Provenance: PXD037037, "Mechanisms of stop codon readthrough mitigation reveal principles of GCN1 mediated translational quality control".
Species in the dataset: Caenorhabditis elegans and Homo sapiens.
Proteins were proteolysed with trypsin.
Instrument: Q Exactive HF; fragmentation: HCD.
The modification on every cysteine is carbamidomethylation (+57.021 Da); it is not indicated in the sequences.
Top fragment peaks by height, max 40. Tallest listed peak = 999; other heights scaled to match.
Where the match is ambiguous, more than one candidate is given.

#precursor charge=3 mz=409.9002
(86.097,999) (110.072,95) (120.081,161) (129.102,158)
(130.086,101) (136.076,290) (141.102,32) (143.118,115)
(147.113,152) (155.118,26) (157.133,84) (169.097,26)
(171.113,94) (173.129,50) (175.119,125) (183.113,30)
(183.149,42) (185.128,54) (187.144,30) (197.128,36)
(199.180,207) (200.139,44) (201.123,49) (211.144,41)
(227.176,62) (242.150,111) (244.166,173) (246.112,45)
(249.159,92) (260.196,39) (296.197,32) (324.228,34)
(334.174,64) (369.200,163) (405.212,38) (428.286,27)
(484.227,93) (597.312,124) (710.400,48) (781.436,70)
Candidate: IYGIAIIDGHR (98%)
Elemental formula: C56H90N16O15
Share of listed intensity explained: 69%
Cleavages seen: 7 of 10
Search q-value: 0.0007
Species: Caenorhabditis elegans
Observed mass: 1226.679 Da
Peak assignments:
  175.12 y1
  369.20 y3
  484.23 y4
  597.31 y5
  710.40 y6
  781.44 y7
  334.17 b3
  249.16 a2
  143.12 internal-GI-CO
  157.13 internal-IA-CO
  171.11 internal-GI
  185.13 internal-IA
  199.18 internal-II-CO
  227.18 internal-II
  242.15 internal-GIA
  405.21 internal-YGIA
  86.10 Imm-L/I
  110.07 Imm-H
  136.08 Imm-Y